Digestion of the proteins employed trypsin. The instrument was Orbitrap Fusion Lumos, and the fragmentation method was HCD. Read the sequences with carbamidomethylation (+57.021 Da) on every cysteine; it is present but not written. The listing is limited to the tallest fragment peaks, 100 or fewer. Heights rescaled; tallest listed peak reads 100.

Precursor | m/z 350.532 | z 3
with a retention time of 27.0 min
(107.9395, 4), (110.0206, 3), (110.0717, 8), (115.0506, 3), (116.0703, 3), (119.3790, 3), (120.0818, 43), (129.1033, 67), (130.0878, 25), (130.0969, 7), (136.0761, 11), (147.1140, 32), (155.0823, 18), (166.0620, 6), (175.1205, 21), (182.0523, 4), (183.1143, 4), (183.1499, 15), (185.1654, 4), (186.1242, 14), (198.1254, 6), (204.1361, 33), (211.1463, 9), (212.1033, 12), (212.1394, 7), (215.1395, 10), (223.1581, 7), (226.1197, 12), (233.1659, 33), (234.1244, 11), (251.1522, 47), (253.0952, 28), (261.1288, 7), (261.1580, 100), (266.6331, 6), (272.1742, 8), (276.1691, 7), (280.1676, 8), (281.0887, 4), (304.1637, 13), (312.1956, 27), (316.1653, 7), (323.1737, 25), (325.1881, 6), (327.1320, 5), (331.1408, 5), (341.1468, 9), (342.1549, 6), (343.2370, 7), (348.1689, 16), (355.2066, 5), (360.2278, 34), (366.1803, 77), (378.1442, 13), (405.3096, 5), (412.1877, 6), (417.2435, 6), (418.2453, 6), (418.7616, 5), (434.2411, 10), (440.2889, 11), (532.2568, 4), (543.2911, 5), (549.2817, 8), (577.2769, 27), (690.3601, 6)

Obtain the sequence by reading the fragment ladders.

The precursor's neutral mass is 1048.574 Da, given m/z 350.532 and charge 3+.

y series | from C-terminus | start H2O + H+ (19.018):
y1 147.1140: +128.0962 = K
y2 204.1361: +57.0221 = G
y3 261.1580: +57.0219 = G
y4 360.2278: +99.0698 = V
Gap between the last y ion and the whole peptide (MH+): 689.35 = a gap (residues unknown)

Stepping through the b ions from the N-terminus, beginning from a proton (1.007):
b2 251.1522: +250.1449 = possibly H + L/I
b3 366.1803: +115.0281 = D
b5 577.2769: +211.0966 = possibly N + P
b6 690.3601: +113.0832 = L/I

From these steps alone: <gap 250.1449>D<gap 211.0966>LVGGK. I and L are not distinguished.

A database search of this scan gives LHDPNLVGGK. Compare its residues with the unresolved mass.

LH weighs 250.143, for the gap of 250.1449.
PN weighs 211.096, for the gap of 211.0966.
Peptide mass: 1048.567 Da (calculated).

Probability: 0.99
Fragment annotation: 147.1140 [y1]; 204.1361 [y2]; 261.1580 [y3]; 360.2278 [y4]; 251.1522 [b2]; 366.1803 [b3]; 577.2769 [b5]; 690.3601 [b6]; 129.1033 [y1-H2O]; 130.0878 [y1-NH3]; 186.1242 [y2-H2O]; 348.1689 [b3-H2O]; 223.1581 [a2]; 549.2817 [a5]; 115.0506 [internal GG]; 212.1033 [internal PN]; 253.0952 [internal HD]; 325.1881 [internal PNL]; 327.1320 [internal DPN]; 110.0717 [H immonium]